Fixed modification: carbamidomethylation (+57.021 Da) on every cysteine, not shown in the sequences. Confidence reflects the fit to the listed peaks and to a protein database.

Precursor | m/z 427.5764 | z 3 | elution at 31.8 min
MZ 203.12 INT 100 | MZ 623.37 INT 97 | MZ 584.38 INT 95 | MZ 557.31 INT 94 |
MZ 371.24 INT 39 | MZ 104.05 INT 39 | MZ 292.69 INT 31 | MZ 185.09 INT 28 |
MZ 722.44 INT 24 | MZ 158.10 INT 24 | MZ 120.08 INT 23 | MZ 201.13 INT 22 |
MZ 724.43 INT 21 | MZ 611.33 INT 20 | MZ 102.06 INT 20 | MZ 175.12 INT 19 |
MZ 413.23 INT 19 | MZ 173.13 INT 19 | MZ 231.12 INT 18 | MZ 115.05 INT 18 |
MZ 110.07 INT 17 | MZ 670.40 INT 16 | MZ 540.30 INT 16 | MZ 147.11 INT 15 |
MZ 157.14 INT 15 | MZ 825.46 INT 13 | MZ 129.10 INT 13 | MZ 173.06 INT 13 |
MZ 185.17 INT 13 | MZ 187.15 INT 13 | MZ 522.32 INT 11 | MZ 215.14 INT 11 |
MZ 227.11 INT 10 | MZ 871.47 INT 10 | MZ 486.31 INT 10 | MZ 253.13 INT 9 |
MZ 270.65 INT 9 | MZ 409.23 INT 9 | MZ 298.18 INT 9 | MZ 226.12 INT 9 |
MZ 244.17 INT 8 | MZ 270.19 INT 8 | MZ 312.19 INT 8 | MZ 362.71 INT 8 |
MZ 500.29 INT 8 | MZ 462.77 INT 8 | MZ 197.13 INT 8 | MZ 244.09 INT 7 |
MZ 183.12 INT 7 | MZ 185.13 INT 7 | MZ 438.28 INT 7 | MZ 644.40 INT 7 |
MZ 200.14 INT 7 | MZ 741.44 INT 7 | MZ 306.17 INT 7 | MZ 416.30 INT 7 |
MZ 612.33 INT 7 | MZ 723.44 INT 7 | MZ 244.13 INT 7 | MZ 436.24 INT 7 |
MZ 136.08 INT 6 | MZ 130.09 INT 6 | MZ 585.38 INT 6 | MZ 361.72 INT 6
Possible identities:
1. GGEIVTIAHLDR: 90%
PTMs: none
Formula: C55H93N17O18
Calculated monoisotopic mass: 1279.6884 Da
Cleavages seen: 8 of 11
Protein match: Coatomer subunit beta' (COPB2, P35606)
Location: 548-559
Species: Homo sapiens
Neutral mass: 1279.707 Da
Peptide ends: one end was not made by the enzyme
Assigned peaks:
- 175.12: y1
- 540.30: y4
- 270.65: y4++
- 611.33: y5
- 306.17: y5++
- 724.43: y6
- 362.71: y6++
- 825.46: y7
- 413.23: y7++
- 462.77: y8++
- 115.05: b2
- 244.09: b3
- 102.06: immonium E
- 110.07: immonium H

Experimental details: In terms of species, the sample is from Homo sapiens. Sample details: strain: HK-2; material: cells; treatment: sodium oxalate. The digest was prepared with trypsin. MS/MS on Q Exactive, fragmentation by HCD.